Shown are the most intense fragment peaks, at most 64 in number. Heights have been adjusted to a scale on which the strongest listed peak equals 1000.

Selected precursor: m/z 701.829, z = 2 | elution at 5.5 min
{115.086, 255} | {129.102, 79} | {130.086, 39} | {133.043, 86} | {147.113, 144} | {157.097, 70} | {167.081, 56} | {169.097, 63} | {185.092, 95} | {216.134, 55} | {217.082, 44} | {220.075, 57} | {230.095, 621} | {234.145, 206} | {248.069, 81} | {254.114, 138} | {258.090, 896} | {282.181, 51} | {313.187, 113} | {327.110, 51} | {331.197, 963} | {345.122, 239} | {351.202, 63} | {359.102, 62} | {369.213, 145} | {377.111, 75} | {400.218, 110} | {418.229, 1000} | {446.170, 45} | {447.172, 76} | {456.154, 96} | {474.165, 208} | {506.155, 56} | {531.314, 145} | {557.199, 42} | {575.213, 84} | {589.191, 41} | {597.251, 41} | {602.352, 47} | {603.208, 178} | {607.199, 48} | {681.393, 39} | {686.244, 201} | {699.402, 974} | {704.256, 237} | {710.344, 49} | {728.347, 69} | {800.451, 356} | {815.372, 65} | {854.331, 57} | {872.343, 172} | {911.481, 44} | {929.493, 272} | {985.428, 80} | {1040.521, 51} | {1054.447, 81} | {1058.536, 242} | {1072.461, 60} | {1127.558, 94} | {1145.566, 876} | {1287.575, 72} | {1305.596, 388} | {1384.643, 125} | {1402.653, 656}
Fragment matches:
* 147.113 = y(1) +K
* 234.145 = y(2) +S
* 331.197 = y(3) +P
* 418.229 = y(4) +S
* 531.314 = y(5) +I
* 602.352 = y(6) +A
* 699.402 = y(7) +P
* 800.451 = y(8) +T
* 929.493 = y(9) +E
* 1058.536 = y(10) +E
* 1145.566 = y(11) +S
* 1305.596 = y(12) +C[+57.0215]
* 258.090 = b(2) +PC[+57.0215]
* 345.122 = b(3) +S
* 474.165 = b(4) +E
* 603.208 = b(5) +E
* 704.256 = b(6) +T
* 872.343 = b(8) +PA
* 985.428 = b(9) +I
* 1072.461 = b(10) +S
* 129.102 = y(1)-18
* 130.086 = y(1)-17
* 216.134 = y(2)-18
* 313.187 = y(3)-18
* 400.218 = y(4)-18
* 681.393 = y(7)-18
* 911.481 = y(9)-18
* 1040.521 = y(10)-18
* 1127.558 = y(11)-18
* 1287.575 = y(12)-18
* 327.110 = b(3)-18
* 456.154 = b(4)-18
* 686.244 = b(6)-18
* 854.331 = b(8)-18
* 1054.447 = b(10)-18
* 230.095 = a(2)
* 446.170 = a(4)
* 575.213 = a(5)
* 1402.653 = p
* 157.097 = int SP-28
* 167.081 = int SP-18
* 169.097 = int PA
* 185.092 = int SP
* 217.082 = int SE
* 220.075 = int C[+57.0215]S-28
* 248.069 = int C[+57.0215]S
* 282.181 = int PAI
* 359.102 = int C[+57.0215]SE-18
* 369.213 = int PAIS
* 377.111 = int C[+57.0215]SE
* 447.172 = int SEET
* 506.155 = int C[+57.0215]SEE
* 133.043 = imm(C(cam))
Top hit: PC[+57.0215]SEETPAISPSK
Match probability: 99%
PTMs: carbamidomethylation on C2
Molecular formula: C58H95N15O23S
Calculated monoisotopic mass: 1401.6446 Da
Bond coverage: 12 of 12
Measured neutral mass: 1401.643 Da
Residues the ladder does not order: none

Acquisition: Experimental condition: material: cells. The enzyme used for digestion was trypsin. Source instrument: Orbitrap Fusion Lumos.